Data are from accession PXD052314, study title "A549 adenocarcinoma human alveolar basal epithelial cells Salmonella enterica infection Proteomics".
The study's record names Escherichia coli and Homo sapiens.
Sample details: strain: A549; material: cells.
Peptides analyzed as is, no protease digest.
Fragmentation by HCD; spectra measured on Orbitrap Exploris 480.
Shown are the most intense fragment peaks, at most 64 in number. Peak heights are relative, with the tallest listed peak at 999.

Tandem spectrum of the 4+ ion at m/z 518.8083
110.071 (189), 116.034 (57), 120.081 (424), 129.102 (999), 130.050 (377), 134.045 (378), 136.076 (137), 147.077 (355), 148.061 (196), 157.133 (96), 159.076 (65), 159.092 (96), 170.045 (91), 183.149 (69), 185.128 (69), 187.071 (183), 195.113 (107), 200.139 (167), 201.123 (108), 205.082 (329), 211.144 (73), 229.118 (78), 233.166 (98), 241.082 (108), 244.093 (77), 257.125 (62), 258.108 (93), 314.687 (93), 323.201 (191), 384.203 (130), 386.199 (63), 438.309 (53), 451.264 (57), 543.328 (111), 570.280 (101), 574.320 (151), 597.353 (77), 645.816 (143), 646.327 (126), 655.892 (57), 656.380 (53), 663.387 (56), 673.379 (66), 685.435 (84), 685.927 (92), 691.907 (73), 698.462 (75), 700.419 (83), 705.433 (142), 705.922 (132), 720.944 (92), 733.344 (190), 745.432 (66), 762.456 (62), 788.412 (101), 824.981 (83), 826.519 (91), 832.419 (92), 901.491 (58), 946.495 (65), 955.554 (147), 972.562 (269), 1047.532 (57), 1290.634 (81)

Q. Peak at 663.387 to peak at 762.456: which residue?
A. Here the gap is 99.069, a match for valine (V) with its residue mass of 99.068.

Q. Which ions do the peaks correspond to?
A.
y1 +Q	147.08
y5	663.39
y6 +V	762.46
y12²⁺	700.42
y14³⁺ +EV	543.33
y17²⁺ +KTS	972.56
b2²⁺ +KK	129.10
b5 +TSE	574.32
b6 +V	673.38
b7 +D	788.41
b8 +L	901.49
b12²⁺	655.89
b13²⁺ +V	705.43
y1-NH3	130.05
y2-H2O	257.13
y2-NH3	258.11
y6-NH3	745.43
y8-NH3	955.55
y12-NH3²⁺	691.91
b7-NH3²⁺	386.20
LA-CO internal	157.13
PL-CO internal	183.15
LA internal	185.13
AK internal	200.14
EV-CO internal	201.12
PL internal	211.14
EV internal	229.12
KPLV internal	438.31
PLVKFI internal	698.46
imm(F)	120.08

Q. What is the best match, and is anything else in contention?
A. KKTSEVDLAKPLVKFIQQ [near certain]

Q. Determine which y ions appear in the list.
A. y1, y5, y6, y12, y14 and y17.

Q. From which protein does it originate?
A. Programmed cell death 6-interacting protein (PDCD6IP, Q8WUM4, Homo sapiens), residues 10 to 27.

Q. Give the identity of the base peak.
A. m/z: 129.102 | Ion: b2²⁺ | Description: the first 2 residues (KK), charge 2+